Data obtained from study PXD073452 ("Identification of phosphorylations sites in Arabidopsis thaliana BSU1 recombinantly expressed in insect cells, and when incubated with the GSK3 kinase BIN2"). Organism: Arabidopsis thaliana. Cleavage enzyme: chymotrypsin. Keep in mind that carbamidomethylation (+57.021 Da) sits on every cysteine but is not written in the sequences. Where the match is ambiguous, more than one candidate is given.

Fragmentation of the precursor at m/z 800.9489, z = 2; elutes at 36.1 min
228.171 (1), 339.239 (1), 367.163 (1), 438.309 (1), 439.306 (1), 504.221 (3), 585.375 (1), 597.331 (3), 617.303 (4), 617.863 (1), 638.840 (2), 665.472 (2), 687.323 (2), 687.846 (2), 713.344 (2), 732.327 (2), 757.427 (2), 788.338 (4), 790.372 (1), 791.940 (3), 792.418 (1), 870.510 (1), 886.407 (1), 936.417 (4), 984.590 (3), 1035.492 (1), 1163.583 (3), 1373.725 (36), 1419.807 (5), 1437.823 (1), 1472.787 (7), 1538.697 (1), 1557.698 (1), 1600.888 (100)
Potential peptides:
- KVPIKVFGDIHGQY - 99%
PTMs: none | Error: +3.7 ppm | Matched intensity: 88% | Bonds covered: 11 of 13 | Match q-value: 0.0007 | Neutral mass: 1599.883 Da
Annotation: 228.17 = b2, 339.24 = internal-PIK, 367.16 = y3, 438.31 = b4, 504.22 = y4, 585.38 = internal-PIKVF, 617.30 = y5, 617.86 = b11 2+, 638.84 = y11 2+, 665.47 = b6, 732.33 = y6, 791.94 = p-H2O 2+, 936.42 = y8, 984.59 = b9, 1035.49 = y9, 1163.58 = y10, 1373.73 = y12, 1419.81 = b13, 1472.79 = y13, 1600.89 = p